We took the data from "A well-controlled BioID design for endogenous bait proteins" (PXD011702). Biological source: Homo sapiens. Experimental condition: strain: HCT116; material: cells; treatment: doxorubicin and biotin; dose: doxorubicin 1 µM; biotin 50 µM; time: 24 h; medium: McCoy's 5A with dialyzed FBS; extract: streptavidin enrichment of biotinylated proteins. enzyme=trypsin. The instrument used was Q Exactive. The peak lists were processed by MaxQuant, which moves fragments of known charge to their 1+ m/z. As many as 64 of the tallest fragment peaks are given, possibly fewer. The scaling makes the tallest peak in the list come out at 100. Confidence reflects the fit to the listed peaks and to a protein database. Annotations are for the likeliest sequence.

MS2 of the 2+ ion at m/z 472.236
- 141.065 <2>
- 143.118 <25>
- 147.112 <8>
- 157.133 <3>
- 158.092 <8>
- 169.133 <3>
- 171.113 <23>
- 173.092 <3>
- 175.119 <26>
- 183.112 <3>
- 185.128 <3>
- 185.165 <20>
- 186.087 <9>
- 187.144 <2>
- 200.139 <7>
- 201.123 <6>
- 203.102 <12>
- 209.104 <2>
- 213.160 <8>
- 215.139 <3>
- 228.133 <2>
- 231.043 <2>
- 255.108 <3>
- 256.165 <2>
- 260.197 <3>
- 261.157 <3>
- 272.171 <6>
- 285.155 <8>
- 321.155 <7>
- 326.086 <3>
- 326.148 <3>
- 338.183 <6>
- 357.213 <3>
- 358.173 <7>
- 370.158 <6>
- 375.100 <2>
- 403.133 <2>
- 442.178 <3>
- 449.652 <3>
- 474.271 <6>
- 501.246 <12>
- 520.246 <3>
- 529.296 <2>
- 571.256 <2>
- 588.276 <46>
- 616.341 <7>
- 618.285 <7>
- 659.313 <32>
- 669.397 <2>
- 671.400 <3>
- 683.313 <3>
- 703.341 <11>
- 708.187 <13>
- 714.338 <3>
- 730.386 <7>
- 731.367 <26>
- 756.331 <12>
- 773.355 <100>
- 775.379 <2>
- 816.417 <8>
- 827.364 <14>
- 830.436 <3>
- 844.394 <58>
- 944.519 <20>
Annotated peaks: a2 (143.118) | y1-17 (158.092) | b2 (171.113) | y1 (175.119) | internal AN (186.087) | b3 (285.155) | y2-17 (321.155) | y2 (338.183) | y3 (501.246) | y4-17 (571.256) | y4 (588.276) | y5 (659.313) | y6-17 (756.331) | y6 (773.355) | y7-17 (827.364) | y7 (844.394)
Assignment: VANASYYR
Assignment confidence: almost certain, 99%
Modified residues: none; Chemical formula: C42H62N12O13; Matched intensity: 59%; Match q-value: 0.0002; Neutral mass: 942.457 Da